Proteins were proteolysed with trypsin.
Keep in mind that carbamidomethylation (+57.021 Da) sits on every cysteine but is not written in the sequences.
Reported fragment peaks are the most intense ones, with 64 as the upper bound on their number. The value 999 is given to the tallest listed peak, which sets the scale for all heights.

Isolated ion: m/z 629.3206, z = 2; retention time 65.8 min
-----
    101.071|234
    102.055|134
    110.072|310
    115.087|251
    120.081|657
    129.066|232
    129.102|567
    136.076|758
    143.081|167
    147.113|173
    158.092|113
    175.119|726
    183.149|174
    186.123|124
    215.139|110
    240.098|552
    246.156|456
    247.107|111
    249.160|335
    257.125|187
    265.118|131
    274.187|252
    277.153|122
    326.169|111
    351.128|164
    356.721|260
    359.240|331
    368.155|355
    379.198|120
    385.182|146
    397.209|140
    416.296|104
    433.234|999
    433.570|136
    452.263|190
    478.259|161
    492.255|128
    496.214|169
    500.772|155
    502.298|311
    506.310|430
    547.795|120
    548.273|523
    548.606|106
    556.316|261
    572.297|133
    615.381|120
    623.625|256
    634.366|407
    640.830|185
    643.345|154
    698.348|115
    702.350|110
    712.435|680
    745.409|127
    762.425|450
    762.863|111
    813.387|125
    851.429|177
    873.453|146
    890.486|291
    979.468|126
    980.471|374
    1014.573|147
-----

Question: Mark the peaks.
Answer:
ion	m/z
y1 +R	175.119
y2 +A	246.156
y3 +L	359.240
y4 +F	506.310
y5 +Q	634.366
y6 +Q	762.425
y7 +Q	890.486
b2 +(pyro)-QQ	240.098
b3 +Q	368.155
b4 +Q	496.214
y1-NH3	158.092
y7-NH3	873.453
b3-NH3	351.128
int. QQQ	385.182
immonium Q	101.071
immonium F	120.081

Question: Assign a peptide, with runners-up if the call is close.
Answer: {"(pyro)-QQQQQQFLAR": "99%"}

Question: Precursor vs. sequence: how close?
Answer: Theoretical m/z = 629.3204, thus error = +0.4 ppm.

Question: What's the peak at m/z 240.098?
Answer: The ion b2 gives the peak at m/z 240.098; it corresponds to the first 2 residues (QQ), charge 1+.

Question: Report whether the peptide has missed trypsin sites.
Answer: None.